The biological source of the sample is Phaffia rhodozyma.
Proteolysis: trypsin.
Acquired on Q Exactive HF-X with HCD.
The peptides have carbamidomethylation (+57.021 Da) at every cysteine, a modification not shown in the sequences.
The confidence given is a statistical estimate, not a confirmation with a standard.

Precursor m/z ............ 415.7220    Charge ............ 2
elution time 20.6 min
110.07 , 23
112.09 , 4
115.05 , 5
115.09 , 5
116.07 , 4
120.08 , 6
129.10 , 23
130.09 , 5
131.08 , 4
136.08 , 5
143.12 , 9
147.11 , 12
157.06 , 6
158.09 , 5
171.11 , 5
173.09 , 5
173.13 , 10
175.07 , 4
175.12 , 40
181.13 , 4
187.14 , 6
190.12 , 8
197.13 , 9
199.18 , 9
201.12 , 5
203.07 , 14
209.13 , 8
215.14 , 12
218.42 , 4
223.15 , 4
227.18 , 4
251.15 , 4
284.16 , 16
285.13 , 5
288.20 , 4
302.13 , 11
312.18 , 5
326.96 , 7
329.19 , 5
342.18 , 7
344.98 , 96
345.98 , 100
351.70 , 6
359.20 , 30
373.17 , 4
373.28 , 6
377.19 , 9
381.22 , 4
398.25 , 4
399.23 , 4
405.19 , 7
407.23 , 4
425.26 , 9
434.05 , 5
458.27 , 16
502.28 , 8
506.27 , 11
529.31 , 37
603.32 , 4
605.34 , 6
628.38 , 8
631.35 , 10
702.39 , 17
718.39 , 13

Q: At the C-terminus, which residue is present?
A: R = arginine.

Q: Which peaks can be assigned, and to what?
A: {"Imm-R-NH3": 112.09, "y1-NH3+": 158.09, "a2+": 175.07, "y1+": 175.12, "b2+": 203.07, "internal VPS": 284.16, "b3+": 302.13, "y3-NH3+": 342.18, "y3+": 359.20, "b4+": 373.17, "y4+": 458.27, "y5+": 529.31, "y6+": 628.38}

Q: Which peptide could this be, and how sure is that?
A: SDVAVPSR
Match probability: 99%

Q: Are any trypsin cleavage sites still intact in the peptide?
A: None were missed.

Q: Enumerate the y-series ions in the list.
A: y1, y3, y4, y5 and y6.

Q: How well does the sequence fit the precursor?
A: Computed m/z 415.7220, giving +0.1 ppm error.

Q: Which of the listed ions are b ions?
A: b2, b3 and b4.